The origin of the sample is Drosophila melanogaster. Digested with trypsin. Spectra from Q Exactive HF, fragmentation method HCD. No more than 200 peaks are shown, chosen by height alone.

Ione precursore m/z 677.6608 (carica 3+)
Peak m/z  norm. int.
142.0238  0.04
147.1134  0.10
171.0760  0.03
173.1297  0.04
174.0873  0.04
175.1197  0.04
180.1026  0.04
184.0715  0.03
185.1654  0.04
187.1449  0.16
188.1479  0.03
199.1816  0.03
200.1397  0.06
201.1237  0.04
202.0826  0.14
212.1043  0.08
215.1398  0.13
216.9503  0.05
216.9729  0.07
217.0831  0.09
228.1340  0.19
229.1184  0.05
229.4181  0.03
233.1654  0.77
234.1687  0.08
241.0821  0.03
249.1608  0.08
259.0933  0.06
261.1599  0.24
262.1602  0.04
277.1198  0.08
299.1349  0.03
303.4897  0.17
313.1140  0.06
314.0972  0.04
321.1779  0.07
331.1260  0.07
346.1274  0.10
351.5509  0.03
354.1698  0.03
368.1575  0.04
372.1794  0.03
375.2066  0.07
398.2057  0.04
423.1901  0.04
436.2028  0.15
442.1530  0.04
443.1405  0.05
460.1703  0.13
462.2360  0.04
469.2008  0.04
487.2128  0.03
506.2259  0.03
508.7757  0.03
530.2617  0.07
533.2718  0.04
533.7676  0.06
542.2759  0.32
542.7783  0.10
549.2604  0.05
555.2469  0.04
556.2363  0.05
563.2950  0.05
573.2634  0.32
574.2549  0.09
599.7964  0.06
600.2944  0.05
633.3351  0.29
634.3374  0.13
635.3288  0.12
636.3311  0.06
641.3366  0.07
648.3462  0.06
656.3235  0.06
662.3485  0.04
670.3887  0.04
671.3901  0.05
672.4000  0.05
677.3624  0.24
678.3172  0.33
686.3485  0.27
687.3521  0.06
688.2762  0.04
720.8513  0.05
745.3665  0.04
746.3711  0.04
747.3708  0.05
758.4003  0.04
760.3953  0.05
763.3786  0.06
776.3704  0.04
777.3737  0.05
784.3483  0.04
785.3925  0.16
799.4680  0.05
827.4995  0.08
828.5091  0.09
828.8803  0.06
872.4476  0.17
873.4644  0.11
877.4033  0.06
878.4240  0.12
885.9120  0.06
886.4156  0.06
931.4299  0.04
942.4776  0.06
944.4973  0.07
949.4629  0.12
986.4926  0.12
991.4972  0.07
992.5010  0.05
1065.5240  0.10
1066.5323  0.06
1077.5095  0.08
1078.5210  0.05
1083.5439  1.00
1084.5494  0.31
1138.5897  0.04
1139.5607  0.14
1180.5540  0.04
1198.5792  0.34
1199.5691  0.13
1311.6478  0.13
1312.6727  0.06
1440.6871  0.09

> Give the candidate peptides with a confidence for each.
FLNSEELDPNSVLHDSSK - 0.99

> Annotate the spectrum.
| m/z | ion |
|---|---|
| 147.1134 | y1 |
| 321.1779 | y3 |
| 436.2028 | y4 |
| 573.2634 | y5 |
| 686.3485 | y6 |
| 872.4476 | y8 |
| 986.4926 | y9 |
| 1083.5439 | y10 |
| 542.2759 | y10²⁺ |
| 1198.5792 | y11 |
| 599.7964 | y11²⁺ |
| 1311.6478 | y12 |
| 656.3235 | y12²⁺ |
| 1440.6871 | y13 |
| 720.8513 | y13²⁺ |
| 828.8803 | y15²⁺ |
| 885.9120 | y16²⁺ |
| 261.1599 | b2 |
| 375.2066 | b3 |
| 462.2360 | b4 |
| 555.2469 | y5-H2O |
| 556.2363 | y5-NH3 |
| 1065.5240 | y10-H2O |
| 533.2718 | y10-H2O²⁺ |
| 533.7676 | y10-NH3²⁺ |
| 1180.5540 | y11-H2O |
| 776.3704 | y14-H2O²⁺ |
| 877.4033 | y16-NH3²⁺ |
| 574.2549 | b5-NH3 |
| 233.1654 | a2 |
| 174.0873 | internal NS-CO |
| 184.0715 | internal NS-H2O |
| 200.1397 | internal LN-CO |
| 201.1237 | internal LD-CO |
| 202.0826 | internal NS |
| 212.1043 | internal PN |
| 217.0831 | internal SE |
| 228.1340 | internal LN |
| 229.1184 | internal LD |
| 241.0821 | internal EE-H2O |
| 259.0933 | internal EE |
| 299.1349 | internal PNS |
| 313.1140 | internal NSE-H2O |
| 331.1260 | internal NSE |
| 346.1274 | internal SEE |
| 372.1794 | internal EEL |
| 398.2057 | internal PNSV |
| 460.1703 | internal NSEE |
| 648.3462 | internal PNSVLH |
| 234.1687 | a2 13C |
| 542.7783 | y10²⁺ 13C |
| 600.2944 | y11²⁺ 13C |
| 687.3521 | y6 13C |
| 886.4156 | y16²⁺ 13C |
| 1066.5323 | y10-H2O 13C |
| 1084.5494 | y10 13C |

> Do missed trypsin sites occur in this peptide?
Zero.

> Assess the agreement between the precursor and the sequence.
By calculation the m/z is 677.6604, which means an error of +0.6 ppm.

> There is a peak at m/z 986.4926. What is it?
Assignment for m/z 986.4926: y9, i.e. the last 9 residues (NSVLHDSSK), charge 1+.

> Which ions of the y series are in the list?
y1, y3, y4, y5, y6, y8, y9, y10, y11, y12, y13, y15 and y16.